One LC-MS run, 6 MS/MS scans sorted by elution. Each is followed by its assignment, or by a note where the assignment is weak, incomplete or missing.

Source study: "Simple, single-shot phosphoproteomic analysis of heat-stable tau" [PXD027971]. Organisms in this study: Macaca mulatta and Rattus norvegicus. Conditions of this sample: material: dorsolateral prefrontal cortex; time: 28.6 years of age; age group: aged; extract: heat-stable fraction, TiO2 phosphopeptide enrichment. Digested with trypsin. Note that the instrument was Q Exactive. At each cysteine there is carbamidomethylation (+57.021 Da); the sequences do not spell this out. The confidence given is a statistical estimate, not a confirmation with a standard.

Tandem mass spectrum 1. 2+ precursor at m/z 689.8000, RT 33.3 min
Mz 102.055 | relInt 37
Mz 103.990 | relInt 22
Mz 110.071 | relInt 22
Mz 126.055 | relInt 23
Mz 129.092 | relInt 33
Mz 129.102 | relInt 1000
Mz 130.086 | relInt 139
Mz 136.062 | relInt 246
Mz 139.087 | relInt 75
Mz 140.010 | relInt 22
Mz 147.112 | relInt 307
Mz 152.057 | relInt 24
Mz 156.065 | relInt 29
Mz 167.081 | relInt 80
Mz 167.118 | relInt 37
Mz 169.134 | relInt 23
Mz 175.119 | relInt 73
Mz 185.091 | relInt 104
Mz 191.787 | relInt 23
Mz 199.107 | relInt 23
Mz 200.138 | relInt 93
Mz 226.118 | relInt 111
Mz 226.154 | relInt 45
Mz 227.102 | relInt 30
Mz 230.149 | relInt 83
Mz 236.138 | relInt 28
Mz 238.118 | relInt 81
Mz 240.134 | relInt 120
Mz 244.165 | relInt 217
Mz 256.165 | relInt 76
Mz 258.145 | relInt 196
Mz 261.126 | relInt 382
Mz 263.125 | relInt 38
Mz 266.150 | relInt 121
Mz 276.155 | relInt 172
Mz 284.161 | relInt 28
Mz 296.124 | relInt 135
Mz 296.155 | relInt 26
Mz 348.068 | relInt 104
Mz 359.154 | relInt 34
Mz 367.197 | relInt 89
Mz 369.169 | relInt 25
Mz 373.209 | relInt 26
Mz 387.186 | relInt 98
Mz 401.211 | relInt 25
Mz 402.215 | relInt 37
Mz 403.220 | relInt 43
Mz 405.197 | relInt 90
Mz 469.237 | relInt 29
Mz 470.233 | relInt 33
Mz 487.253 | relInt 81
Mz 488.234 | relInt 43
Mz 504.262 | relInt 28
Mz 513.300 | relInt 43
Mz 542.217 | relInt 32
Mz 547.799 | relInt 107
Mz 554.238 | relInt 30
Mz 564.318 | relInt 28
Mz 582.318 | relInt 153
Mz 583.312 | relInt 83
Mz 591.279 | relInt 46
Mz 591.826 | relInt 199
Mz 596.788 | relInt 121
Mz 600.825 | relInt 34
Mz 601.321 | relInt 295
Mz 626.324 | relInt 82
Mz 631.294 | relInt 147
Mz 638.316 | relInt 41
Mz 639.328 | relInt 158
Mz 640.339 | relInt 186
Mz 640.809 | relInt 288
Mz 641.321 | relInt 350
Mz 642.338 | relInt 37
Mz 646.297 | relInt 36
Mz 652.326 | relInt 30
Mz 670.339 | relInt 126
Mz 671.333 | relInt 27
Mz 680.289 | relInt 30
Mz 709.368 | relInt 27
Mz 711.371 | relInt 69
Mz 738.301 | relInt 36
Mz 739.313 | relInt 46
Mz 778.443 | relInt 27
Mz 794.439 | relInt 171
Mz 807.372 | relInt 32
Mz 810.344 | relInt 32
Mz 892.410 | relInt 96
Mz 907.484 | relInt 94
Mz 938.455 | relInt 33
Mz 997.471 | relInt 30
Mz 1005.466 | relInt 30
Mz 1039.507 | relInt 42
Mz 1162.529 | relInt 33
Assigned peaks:
129.102: y1-H2O
147.112: y1
601.321: b5
640.809: p-H3PO4(2+)
258.145: b2
130.086: y1-NH3
670.339: b6-H3PO4
240.134: b2-H2O
387.186: b3
583.312: b5-H2O
230.149: a2
488.234: b4
513.300: y5-H3PO4
102.055: E immonium
Rank 1: KEETIS[+79.9663]PS[+79.9663]LSK (confidence 50%); KEETIS[+79.9663]PSLS[+79.9663]K (confidence 50%)
The site of the modification is ambiguous.

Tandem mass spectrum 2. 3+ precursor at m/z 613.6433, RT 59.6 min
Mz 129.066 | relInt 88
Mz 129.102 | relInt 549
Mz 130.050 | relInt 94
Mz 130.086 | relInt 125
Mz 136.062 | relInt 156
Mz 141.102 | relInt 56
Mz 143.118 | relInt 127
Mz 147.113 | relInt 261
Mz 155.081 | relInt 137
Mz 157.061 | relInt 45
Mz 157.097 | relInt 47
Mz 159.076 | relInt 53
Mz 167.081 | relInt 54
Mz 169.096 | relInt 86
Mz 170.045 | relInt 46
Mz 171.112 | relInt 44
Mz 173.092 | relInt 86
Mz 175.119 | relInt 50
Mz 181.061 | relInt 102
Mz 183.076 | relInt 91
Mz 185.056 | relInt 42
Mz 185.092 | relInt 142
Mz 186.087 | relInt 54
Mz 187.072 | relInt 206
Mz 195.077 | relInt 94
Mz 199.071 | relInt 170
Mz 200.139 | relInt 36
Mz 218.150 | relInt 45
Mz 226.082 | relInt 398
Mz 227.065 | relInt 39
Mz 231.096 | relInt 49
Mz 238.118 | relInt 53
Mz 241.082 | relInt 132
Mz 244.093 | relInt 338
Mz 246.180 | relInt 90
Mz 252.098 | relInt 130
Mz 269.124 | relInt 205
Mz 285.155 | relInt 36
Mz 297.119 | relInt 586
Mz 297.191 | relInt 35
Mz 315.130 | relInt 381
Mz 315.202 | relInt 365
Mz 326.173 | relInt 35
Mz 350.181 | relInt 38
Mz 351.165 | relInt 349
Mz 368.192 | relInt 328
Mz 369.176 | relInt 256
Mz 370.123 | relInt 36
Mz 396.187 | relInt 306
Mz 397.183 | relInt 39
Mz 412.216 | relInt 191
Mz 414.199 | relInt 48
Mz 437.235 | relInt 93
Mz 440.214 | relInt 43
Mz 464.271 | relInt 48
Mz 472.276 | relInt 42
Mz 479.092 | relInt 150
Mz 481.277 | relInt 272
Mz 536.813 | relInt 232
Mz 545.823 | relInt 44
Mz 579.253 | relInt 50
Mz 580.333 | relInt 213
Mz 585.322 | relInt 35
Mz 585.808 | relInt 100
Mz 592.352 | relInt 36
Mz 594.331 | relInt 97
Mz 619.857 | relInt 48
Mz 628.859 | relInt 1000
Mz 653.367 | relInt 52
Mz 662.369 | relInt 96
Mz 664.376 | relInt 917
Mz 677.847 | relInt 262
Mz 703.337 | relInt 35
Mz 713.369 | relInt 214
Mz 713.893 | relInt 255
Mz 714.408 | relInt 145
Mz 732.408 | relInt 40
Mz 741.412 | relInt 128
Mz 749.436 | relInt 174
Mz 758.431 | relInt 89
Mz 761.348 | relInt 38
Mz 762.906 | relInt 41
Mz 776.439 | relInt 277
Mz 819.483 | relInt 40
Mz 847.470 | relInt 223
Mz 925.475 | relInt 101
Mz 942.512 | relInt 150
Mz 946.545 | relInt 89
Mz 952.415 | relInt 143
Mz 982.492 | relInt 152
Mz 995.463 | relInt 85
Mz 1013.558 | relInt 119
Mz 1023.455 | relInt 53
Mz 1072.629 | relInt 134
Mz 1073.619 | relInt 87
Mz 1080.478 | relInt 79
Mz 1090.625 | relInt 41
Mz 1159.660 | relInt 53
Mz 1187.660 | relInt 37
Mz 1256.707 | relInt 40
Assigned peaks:
628.859: y13-H3PO4(2+)
664.376: y14-H3PO4(2+)
297.119: b3-H2O
129.102: y1-H2O
226.082: b2-H2O
315.130: b3
315.202: y3
244.093: b2
396.187: b4-H2O
481.277: y5-H3PO4
677.847: y13(2+)
147.113: y1
536.813: y11-H3PO4(2+)
713.369: y14(2+)
580.333: y12-H3PO4(2+)
749.436: y16-H3PO4(2+)
185.092: internal PS
1072.629: y11-H3PO4
143.118: internal AV-CO
130.086: y1-NH3
585.808: y11(2+)
169.096: internal AP
141.102: internal AP-CO
167.081: internal PS-H2O
186.087: internal NA
1159.660: y12-H3PO4
579.253: y5
414.199: b4
157.097: internal PS-CO
218.150: y2
171.112: internal AV
762.906: y15(2+)
1256.707: y13-H3PO4
227.065: b2-NH3
285.155: internal NAV
200.139: y2-H2O
592.352: internal PVRAPA
297.191: y3-H2O
Rank 1: ENAVAPSPVRAPAPS[+79.9663]PAK (confidence 99%)
Formula: C77H128N23O27P; Monoisotopic mass: 1837.9088 Da; Precursor mass error: -0.4 ppm; Explained intensity: 55%

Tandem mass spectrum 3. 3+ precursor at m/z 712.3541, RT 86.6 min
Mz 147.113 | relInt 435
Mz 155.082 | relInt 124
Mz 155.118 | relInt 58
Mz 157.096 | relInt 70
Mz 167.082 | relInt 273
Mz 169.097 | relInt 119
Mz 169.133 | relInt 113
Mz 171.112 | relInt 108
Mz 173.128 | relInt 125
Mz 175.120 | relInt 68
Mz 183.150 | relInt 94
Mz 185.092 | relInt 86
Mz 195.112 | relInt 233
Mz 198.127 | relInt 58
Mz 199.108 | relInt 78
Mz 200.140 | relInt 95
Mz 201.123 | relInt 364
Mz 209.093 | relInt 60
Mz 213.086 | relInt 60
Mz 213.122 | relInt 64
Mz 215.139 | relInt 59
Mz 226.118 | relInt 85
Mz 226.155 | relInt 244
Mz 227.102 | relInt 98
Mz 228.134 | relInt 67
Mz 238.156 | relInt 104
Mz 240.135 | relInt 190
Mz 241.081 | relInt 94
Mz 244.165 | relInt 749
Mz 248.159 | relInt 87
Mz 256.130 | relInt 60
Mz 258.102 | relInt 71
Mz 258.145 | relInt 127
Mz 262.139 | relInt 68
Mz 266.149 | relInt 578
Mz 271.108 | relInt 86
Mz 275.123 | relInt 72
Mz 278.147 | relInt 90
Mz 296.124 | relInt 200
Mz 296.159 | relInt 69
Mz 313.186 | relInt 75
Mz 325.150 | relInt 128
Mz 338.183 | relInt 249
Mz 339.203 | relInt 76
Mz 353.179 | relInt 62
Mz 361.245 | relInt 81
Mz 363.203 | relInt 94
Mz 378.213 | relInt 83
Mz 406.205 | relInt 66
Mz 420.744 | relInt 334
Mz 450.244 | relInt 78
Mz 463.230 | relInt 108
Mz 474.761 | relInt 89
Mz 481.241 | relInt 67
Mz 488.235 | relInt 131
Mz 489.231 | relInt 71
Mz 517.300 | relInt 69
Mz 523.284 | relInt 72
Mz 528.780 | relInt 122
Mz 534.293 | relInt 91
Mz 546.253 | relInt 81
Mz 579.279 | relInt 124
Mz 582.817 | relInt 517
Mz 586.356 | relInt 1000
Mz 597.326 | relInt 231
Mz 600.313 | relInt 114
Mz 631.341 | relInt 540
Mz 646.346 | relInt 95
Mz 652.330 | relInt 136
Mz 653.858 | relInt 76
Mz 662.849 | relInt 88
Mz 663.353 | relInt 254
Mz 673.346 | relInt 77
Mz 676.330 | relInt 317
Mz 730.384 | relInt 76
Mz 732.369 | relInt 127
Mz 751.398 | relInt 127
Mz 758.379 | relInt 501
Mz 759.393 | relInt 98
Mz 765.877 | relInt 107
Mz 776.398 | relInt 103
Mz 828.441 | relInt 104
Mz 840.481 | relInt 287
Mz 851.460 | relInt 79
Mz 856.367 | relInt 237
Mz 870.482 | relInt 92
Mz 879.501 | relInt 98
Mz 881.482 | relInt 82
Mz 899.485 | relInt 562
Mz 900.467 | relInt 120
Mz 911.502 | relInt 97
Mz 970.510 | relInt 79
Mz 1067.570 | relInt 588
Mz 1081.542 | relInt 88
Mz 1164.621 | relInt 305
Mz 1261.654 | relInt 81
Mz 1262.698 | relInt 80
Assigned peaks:
586.356: y5
1067.570: y10
266.149: internal PPA
899.485: y8
631.341: y12(2+)
582.817: y11(2+)
147.113: y1
1164.621: y11
856.367: b9-H2O
652.330: internal PTDPQL
325.150: b4-H3PO4
579.279: internal PPAPTD
776.398: b9-H3PO4
363.203: internal PPPA
534.293: y10(2+)
278.147: internal PPT-H2O
248.159: y2
881.482: y8-H2O
361.245: y3
1261.654: y12
970.510: y9
450.244: y8(2+)
673.346: y13-NH3(2+)
339.203: internal PQL
730.384: y14(2+)
296.159: internal PPT
481.241: b6-H3PO4
353.179: internal GPPT
Rank 1: GTS[+79.9663]PVGPPTPPPAPTDPQLTK (confidence 80%); GT[+79.9663]SPVGPPTPPPAPTDPQLTK (confidence 15%); GTSPVGPPT[+79.9663]PPPAPTDPQLTK (confidence 5%)
The site of the modification is ambiguous.

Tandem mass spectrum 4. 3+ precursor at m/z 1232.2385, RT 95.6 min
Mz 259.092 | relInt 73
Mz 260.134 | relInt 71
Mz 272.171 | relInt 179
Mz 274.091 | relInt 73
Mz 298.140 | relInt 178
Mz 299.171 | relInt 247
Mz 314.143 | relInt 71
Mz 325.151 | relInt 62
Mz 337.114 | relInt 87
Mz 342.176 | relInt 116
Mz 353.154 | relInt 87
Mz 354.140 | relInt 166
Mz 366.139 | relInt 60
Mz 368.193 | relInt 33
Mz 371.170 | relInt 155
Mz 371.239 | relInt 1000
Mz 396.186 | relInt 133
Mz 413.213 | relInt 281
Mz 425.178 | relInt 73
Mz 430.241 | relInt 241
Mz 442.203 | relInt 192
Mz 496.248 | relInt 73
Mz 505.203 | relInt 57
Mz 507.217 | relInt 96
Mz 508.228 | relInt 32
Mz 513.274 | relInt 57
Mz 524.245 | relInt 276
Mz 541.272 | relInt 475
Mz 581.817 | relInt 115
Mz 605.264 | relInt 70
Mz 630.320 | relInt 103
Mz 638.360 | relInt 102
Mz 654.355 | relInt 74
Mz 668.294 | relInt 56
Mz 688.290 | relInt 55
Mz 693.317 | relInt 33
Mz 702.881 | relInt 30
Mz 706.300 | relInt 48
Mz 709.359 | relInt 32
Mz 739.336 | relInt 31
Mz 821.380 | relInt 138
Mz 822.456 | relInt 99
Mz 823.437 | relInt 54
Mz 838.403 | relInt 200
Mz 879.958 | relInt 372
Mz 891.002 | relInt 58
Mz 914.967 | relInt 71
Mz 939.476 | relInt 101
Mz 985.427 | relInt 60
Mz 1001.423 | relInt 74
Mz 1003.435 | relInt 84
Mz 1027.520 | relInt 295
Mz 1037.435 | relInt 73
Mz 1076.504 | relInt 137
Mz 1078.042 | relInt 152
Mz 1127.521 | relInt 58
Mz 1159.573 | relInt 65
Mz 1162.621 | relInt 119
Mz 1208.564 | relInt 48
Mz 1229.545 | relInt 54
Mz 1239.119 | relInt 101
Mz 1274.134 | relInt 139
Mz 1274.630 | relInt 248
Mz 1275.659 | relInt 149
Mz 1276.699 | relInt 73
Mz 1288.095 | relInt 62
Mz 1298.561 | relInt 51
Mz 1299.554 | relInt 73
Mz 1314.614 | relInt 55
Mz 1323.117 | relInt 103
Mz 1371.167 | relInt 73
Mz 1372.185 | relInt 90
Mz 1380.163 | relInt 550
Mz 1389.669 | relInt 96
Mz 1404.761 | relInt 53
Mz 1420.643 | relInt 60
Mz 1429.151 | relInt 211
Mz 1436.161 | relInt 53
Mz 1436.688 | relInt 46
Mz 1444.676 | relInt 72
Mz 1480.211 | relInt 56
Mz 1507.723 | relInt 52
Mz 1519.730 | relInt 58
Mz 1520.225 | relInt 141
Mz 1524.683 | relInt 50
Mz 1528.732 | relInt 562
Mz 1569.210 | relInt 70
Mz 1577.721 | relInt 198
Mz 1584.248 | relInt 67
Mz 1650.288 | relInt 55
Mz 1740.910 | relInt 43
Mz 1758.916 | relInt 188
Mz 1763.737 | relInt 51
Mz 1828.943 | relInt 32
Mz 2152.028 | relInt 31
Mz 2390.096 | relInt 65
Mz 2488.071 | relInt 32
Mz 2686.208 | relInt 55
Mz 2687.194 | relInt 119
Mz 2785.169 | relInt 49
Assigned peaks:
371.239: y3
1528.732: y29-H3PO4(2+)
1380.163: y26-H3PO4(2+)
541.272: b5
879.958: y16(2+)
1027.520: y19-H3PO4(2+)
413.213: b4
524.245: b5-NH3
1274.630: y24-H3PO4(2+) iso1
299.171: b3
1429.151: y26(2+)
838.403: b8
1577.721: y29(2+)
442.203: internal AQNQ
1758.916: y16
272.171: y2
298.140: internal PAE
1078.042: y20-H3PO4(2+)
1274.134: y24-H3PO4(2+)
821.380: b8-NH3
1076.504: y19(2+)
396.186: b4-NH3
1162.621: y11
581.817: y11(2+)
1323.117: y24(2+)
638.360: y12(2+)
654.355: y6
259.092: internal EE
1444.676: y27-H3PO4(2+)
314.143: internal AQN
1569.210: y29-NH3(2+)
1159.573: y21-H3PO4(2+)
1420.643: y26-NH3(2+)
513.274: a5
1480.211: y28-H3PO4(2+)
1404.761: y13
1740.910: y16-H2O
709.359: b7
702.881: y13(2+)
Rank 1: VAQNQPAEPDASAYTPES[+79.9663]PQEELPSRPAPADVPR (confidence 99%)
Formula: C155H241N44O59P; Monoisotopic mass: 3693.6948 Da; Precursor mass error: -0.3 ppm; Explained intensity: 63%

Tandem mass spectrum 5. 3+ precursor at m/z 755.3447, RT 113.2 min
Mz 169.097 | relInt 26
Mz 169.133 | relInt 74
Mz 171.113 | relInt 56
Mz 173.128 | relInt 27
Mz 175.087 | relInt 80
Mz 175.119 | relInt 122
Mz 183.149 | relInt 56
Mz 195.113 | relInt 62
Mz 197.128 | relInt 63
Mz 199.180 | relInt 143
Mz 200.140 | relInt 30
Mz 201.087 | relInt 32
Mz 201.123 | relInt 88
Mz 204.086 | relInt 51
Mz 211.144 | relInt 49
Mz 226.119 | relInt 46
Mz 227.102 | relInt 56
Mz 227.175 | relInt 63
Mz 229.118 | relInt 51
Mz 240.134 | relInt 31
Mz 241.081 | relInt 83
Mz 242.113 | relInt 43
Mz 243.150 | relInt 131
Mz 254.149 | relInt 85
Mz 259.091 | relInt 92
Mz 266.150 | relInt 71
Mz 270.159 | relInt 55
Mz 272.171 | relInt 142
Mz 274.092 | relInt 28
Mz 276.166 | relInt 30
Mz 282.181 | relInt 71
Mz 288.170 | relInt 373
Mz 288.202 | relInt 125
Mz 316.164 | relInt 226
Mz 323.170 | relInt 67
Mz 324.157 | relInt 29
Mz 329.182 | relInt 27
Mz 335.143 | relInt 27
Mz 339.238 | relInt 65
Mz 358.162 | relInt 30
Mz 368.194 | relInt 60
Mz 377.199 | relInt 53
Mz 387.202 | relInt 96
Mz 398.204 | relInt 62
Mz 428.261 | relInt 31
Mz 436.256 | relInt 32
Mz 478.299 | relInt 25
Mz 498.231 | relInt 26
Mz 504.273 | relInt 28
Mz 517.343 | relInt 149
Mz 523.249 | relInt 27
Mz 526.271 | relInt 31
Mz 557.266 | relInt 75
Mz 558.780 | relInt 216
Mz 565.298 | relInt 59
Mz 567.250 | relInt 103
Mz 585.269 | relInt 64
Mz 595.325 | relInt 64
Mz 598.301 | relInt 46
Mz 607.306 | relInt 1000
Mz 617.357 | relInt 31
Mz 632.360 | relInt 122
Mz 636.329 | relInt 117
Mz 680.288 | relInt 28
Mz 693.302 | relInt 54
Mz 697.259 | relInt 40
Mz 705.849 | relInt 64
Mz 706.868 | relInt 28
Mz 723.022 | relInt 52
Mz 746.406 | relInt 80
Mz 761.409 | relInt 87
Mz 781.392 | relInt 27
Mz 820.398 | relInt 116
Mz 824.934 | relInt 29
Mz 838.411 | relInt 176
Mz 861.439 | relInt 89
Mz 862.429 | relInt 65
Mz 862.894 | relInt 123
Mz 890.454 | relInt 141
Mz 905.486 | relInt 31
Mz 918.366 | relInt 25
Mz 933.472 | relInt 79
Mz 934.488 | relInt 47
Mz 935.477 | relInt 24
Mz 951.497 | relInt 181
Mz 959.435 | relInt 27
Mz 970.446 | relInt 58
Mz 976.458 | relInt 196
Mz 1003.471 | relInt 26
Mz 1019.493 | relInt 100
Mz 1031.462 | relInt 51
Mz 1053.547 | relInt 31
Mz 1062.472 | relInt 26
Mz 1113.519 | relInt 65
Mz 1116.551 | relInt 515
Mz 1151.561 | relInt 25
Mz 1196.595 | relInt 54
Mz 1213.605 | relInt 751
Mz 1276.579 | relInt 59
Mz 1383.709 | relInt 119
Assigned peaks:
976.458: y8
199.180: a2
288.202: y2
862.894: y14-H3PO4(2+)
175.119: y1
567.250: b9-H2O(2+)
861.439: y7
746.406: y6
557.266: y9(2+)
1113.519: y9
227.175: b2
1276.579: y10
970.446: b8-H2O
693.302: b11-H2O(2+)
1053.547: b9-H3PO4
617.357: y5
504.273: y4
959.435: y8-NH3
Rank 1: LLSQHS[+79.9663]IEYHDDELSELR (confidence 95%)
Formula: C94H147N26O37P; Monoisotopic mass: 2263.0158 Da; Precursor mass error: -1.6 ppm; Explained intensity: 16%

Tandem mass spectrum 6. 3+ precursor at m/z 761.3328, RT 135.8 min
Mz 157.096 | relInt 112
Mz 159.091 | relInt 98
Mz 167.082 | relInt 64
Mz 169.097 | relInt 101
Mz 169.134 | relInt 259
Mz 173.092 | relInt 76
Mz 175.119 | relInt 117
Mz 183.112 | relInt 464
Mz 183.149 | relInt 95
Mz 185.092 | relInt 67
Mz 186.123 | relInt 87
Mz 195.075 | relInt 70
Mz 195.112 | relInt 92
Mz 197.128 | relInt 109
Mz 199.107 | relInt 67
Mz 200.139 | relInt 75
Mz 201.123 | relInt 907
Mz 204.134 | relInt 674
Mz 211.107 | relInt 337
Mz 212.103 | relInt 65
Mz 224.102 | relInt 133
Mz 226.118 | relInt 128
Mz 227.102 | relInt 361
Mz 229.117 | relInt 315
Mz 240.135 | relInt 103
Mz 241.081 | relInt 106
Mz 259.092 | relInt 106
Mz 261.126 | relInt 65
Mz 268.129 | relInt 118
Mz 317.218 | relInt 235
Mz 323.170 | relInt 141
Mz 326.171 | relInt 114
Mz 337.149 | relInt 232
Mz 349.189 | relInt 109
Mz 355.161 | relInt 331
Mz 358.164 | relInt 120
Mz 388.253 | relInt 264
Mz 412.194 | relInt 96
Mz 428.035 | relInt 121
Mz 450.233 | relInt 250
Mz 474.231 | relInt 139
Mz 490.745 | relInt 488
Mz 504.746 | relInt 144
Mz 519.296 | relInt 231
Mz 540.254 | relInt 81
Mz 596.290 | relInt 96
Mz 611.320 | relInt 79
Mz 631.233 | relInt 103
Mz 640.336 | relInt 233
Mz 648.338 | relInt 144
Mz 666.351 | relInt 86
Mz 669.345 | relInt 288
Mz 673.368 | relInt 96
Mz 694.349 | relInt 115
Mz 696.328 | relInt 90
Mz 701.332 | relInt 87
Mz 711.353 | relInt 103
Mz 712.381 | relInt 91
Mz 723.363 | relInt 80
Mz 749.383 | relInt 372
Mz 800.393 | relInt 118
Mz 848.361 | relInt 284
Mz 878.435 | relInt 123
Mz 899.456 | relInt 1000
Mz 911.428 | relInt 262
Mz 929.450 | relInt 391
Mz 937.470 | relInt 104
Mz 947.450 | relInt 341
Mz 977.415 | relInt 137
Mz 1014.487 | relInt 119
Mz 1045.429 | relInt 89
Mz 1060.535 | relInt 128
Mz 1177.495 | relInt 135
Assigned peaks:
201.123: a2
204.134: y2
929.450: b9-H3PO4
749.383: y7
947.450: y9-H3PO4
211.107: b2-H2O
355.161: b4-H2O
229.117: b2
388.253: y4
317.218: y3
519.296: y5
648.338: y6
474.231: y9-H3PO4(2+)
1060.535: y10-H3PO4
878.435: y8
268.129: b3-H2O
1045.429: y9
186.123: y2-H2O
Rank 1: EVGSLKDMS[+79.9663]PLS[+79.9663]ETEMALGK (confidence 85%); EVGS[+79.9663]LKDMSPLS[+79.9663]ETEMALGK (confidence 15%)
The site of the modification is ambiguous.
Formula: C89H154N22O39P2S2; Monoisotopic mass: 2280.9660 Da; Precursor mass error: +4.6 ppm; Explained intensity: 38%